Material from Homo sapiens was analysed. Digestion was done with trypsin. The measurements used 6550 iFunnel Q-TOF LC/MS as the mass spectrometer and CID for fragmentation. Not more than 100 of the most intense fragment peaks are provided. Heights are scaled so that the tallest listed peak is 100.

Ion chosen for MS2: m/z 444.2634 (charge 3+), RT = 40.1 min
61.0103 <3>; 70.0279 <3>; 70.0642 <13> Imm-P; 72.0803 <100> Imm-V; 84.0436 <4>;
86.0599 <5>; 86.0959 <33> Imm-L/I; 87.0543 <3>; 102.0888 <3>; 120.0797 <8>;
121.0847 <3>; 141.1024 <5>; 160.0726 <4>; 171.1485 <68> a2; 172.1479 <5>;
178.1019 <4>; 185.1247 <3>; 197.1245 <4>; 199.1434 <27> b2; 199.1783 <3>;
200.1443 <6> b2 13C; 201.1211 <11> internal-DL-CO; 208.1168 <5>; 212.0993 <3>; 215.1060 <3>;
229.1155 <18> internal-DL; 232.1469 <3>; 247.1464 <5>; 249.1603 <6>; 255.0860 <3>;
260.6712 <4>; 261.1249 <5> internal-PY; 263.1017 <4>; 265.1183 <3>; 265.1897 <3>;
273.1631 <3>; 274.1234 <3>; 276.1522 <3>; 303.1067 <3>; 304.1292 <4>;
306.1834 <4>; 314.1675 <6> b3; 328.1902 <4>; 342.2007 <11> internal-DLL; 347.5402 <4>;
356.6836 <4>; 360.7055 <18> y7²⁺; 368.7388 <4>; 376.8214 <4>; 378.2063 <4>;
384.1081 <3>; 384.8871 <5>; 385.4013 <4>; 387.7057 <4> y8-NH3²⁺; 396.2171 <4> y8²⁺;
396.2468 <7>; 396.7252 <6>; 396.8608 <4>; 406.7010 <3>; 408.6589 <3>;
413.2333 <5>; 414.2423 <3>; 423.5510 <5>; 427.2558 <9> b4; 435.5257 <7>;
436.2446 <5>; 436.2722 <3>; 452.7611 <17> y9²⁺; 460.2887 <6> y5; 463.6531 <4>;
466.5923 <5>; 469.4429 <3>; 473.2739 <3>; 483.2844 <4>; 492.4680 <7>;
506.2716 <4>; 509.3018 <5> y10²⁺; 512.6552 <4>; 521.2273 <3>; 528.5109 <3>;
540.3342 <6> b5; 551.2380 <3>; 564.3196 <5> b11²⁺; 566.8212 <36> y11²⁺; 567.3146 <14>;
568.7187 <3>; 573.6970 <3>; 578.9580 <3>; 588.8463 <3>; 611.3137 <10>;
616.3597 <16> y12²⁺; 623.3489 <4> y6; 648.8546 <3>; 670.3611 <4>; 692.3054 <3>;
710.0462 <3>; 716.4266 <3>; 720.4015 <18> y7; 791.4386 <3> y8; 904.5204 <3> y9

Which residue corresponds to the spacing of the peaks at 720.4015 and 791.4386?
The residue matching the gap of 71.0371 is alanine (A), residue mass 71.0371.

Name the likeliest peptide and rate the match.
VVDLLAPYAKGGK
Probability: 0.99

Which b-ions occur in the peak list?
b2, b3, b4, b5 and b11.

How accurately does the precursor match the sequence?
m/z (calc) = 444.2625; error = +2.1 ppm.

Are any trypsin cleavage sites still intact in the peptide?
Missed cleavage count: 1; located after K10.

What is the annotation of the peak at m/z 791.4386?
The ion at m/z 791.4386 is y8, corresponding to the last 8 residues (APYAKGGK), charge 1+.